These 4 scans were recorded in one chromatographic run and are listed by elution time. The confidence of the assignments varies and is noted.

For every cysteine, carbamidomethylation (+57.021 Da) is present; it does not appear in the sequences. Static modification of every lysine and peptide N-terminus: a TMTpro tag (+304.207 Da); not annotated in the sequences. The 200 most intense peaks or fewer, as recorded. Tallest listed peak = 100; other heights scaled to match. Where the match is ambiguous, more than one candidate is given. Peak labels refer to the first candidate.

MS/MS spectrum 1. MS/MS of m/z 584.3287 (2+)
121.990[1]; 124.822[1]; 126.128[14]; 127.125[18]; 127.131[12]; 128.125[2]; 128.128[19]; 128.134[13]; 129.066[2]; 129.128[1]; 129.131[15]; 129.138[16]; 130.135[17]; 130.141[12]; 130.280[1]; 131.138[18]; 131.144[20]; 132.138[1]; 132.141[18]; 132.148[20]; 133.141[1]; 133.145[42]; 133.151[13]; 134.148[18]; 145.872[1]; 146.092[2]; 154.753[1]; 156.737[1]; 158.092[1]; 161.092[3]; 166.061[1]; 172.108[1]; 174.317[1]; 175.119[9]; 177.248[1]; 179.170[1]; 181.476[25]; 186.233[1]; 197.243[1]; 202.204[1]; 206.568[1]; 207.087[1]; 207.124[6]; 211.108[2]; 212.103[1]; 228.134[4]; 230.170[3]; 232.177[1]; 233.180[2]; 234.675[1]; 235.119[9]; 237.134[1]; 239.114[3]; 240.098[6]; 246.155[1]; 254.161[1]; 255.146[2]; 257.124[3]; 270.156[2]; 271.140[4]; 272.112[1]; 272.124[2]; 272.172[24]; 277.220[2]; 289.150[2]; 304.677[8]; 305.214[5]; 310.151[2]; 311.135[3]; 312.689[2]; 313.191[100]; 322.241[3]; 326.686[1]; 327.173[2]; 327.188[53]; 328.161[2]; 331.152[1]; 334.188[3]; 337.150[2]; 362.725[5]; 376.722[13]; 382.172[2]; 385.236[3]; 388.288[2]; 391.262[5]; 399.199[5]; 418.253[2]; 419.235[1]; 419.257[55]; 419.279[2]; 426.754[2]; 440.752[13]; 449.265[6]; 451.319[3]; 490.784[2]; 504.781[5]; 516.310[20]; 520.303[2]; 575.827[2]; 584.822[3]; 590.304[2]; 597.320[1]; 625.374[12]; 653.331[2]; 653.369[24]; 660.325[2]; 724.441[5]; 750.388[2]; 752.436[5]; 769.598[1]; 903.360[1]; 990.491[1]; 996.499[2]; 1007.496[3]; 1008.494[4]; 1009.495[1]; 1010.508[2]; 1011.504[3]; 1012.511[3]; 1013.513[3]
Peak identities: no ion series assigned
Top candidate: not identified
Measured neutral mass: 1166.643 Da

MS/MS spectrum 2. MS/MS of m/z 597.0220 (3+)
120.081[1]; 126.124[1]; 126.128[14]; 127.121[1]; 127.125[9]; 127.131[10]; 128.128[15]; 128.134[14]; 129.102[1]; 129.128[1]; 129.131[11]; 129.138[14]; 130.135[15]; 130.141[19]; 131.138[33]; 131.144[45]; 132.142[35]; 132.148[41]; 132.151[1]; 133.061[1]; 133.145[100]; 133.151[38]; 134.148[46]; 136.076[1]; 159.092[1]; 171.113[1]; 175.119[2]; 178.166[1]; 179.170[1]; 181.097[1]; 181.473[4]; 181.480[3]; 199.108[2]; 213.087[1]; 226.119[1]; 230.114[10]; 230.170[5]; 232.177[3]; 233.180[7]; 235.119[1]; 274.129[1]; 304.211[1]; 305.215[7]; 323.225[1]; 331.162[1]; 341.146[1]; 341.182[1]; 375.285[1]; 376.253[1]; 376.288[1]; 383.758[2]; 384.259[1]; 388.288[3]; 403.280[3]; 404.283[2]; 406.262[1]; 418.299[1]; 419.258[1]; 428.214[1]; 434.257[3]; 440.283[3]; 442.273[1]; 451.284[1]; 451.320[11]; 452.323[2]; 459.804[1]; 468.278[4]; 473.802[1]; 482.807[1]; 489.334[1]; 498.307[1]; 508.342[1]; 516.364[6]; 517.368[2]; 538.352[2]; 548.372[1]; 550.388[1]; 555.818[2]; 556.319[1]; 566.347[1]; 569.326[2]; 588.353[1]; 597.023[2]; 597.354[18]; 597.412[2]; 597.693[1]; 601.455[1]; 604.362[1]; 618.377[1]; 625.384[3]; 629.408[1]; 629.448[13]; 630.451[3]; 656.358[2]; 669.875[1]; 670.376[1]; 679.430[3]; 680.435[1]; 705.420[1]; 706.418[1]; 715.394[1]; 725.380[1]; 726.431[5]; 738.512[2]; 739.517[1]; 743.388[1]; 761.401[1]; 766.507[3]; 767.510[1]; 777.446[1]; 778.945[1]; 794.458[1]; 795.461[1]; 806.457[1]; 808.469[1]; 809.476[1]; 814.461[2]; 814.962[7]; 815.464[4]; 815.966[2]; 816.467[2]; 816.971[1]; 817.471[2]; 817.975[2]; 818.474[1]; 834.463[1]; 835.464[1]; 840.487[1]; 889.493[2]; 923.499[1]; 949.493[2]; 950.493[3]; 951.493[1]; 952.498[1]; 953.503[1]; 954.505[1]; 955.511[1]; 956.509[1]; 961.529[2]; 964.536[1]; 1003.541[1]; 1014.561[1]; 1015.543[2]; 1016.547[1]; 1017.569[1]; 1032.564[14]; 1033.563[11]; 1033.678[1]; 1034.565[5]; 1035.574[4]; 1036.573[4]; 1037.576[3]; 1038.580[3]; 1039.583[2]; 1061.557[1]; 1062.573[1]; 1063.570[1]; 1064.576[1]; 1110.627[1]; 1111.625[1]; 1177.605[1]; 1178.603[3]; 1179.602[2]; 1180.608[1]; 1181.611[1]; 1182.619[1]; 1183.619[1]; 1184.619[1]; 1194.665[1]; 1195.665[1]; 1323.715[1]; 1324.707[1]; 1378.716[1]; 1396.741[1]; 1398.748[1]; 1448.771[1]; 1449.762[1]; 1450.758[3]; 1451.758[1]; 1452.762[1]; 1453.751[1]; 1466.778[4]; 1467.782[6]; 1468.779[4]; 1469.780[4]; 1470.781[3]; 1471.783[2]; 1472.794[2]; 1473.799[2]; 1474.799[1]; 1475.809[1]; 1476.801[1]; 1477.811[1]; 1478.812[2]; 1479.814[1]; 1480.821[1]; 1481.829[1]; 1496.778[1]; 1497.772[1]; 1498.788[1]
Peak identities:
ion	m/z
y1+	451.320
y2+	566.347
y3+	679.430
y4+	794.458
y5+	923.499
b1+	434.257
b3++	498.307
b4+	1110.627
b4++	555.818
b6++	669.875
a1+	406.262
parent+++	597.023
whole tag	305.215
tag reporter	126.124
tag reporter	126.128
tag reporter	127.121
tag reporter	127.125
tag reporter	127.131
tag reporter	128.128
tag reporter	128.134
tag reporter	129.128
tag reporter	129.131
tag reporter	129.138
tag reporter	130.135
tag reporter	130.141
tag reporter	131.138
tag reporter	131.144
tag reporter	132.142
tag reporter	132.148
tag reporter	132.151
tag reporter	133.145
tag reporter	133.151
tag reporter	134.148
y1+ 13C	452.323
b4++ 13C	556.319
b6++ 13C	670.376
y3+ 13C	680.435
y4+ 13C	795.461
b4+ 13C	1111.625
Top candidate: EKEDLDK
Confidence: good
Precursor error: -0.5 ppm; Intensity explained: 62%; Measured neutral mass: 1788.044 Da

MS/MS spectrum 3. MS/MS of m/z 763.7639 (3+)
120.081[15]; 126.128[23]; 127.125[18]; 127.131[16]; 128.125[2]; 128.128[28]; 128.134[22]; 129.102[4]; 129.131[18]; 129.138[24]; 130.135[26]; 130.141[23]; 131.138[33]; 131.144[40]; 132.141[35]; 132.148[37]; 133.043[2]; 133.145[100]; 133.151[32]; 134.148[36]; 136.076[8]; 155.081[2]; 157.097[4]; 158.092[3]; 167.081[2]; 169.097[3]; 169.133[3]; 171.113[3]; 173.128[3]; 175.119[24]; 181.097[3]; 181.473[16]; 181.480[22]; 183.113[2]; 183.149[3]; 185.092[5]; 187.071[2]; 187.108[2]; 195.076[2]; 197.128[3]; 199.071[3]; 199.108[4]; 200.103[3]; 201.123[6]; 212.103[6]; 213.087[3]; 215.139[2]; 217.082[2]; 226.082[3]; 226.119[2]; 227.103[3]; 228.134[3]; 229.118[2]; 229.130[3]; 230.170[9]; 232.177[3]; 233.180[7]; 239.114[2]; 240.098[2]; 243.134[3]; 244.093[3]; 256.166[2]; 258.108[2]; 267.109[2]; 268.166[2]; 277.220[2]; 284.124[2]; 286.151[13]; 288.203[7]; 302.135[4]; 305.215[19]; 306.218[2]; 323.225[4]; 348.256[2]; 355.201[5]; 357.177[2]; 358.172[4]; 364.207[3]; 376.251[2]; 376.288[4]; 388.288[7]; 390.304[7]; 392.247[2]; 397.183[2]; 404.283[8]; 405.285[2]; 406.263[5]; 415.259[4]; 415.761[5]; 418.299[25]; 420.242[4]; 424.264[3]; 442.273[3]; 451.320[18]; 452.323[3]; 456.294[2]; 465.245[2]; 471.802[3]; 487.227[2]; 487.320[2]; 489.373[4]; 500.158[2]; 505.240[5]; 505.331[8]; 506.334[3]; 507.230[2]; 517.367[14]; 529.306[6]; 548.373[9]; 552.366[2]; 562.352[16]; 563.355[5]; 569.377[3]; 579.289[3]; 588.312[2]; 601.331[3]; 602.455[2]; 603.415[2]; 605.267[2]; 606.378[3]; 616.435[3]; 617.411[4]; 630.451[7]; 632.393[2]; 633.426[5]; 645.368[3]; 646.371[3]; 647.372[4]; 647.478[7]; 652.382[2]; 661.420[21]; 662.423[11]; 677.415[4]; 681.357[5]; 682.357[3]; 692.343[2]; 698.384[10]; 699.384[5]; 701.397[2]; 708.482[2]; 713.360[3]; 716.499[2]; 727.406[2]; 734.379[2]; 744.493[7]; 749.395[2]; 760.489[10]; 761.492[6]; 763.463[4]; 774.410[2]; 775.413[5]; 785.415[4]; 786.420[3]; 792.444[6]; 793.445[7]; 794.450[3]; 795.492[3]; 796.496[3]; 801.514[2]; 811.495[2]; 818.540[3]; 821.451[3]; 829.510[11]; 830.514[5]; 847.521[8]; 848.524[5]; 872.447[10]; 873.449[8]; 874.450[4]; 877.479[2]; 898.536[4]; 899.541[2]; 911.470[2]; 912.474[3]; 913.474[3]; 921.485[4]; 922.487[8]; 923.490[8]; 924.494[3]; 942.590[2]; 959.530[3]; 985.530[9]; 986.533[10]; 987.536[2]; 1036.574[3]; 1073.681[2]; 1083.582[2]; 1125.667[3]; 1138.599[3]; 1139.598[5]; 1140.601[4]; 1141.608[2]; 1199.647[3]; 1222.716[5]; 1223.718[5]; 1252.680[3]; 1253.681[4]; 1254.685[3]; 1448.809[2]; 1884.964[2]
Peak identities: no ion series assigned
Top candidate: unassigned
Measured neutral mass: 2288.270 Da

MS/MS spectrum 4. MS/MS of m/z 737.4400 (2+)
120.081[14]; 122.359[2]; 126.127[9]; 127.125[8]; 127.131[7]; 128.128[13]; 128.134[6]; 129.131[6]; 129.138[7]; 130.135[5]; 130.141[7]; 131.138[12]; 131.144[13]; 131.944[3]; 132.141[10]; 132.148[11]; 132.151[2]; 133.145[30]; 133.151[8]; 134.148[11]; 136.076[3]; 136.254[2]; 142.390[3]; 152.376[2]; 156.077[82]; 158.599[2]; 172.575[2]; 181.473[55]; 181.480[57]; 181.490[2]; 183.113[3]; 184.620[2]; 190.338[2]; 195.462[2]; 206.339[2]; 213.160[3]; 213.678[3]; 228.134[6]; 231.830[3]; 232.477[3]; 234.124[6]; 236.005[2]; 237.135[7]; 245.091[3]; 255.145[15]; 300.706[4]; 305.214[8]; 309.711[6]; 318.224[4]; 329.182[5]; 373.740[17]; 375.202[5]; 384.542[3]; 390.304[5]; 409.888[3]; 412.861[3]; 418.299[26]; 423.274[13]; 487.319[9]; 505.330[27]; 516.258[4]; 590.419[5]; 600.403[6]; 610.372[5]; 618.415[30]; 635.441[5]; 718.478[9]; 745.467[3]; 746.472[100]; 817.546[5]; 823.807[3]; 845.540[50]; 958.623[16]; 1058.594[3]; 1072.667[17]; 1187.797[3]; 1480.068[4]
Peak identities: no ion series assigned
Top candidate: no reliable match
Measured neutral mass: 1472.865 Da

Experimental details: Species in the dataset: Homo sapiens and Mus musculus. Experimental condition: run type: fraction series; material: hippocampus; tmt channels: wild type and Crbn knockout mice (4 each); fraction: 14. The proteins had been digested by trypsin. Note that the data were acquired on Orbitrap Eclipse with HCD fragmentation.